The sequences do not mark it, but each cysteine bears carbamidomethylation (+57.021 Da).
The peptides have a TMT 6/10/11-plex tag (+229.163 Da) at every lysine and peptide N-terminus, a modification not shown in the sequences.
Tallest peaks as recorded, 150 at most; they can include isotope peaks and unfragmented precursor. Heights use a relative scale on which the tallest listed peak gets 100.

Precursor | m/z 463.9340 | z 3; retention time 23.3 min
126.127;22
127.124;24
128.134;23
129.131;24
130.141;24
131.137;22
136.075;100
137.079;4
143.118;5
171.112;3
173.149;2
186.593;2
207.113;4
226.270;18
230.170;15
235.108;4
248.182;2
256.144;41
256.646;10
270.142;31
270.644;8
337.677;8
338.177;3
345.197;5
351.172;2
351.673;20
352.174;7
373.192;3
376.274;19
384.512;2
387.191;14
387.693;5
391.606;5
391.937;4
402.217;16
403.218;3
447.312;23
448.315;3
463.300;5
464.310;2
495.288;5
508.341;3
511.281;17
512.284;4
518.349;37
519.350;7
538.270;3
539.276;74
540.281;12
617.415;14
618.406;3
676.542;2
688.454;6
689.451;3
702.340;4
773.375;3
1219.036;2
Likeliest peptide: DGHYAVAAK, high
Mods: only the fixed ones; Chemical formula: C57[13C]8H102N14[15N]2O17; Theoretical neutral mass: 1388.7818 Da; Protein: Gem-associated protein 5 (GEMIN5, Q8TEQ6); Residues: 1036-1044; Observed mass: 1388.780 Da; Order not shown by the fragments: none
Labelled peaks:
126.127	reporter
127.124	reporter
128.134	reporter
129.131	reporter
130.141	reporter
131.137	reporter
136.075	imm(Y)
137.079	imm(Y) iso1
143.118	internal AV-CO
171.112	internal AV
207.113	internal YA-CO
230.170	intact tag
235.108	internal YA
270.142	b(3)(2+)
270.644	b(3)(2+) iso1
345.197	b(1)
351.673	b(4)(2+)
352.174	b(4)(2+) iso1
376.274	y(1)
387.191	b(5)(2+)
387.693	b(5)(2+) iso1
402.217	b(2)
403.218	b(2) iso1
447.312	y(2)
448.315	y(2) iso1
511.281	a(3)
512.284	a(3) iso1
518.349	y(3)
519.350	y(3) iso1
539.276	b(3)
540.281	b(3) iso1
617.415	y(4)
688.454	y(5)
689.451	y(5) iso1
702.340	b(4)
773.375	b(5)

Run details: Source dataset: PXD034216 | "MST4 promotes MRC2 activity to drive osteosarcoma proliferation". The sample analysed here came from Homo sapiens. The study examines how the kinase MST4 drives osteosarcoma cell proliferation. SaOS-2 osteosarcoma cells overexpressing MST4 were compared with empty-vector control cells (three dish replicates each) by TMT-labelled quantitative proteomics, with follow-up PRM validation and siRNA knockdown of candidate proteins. Recorded for this sample: strain: SaOS-2; material: osteosarcoma cells; tmt mix: MST4 overexpression and empty vector control, three replicates each. enzyme=trypsin. Acquired on Orbitrap Fusion with HCD.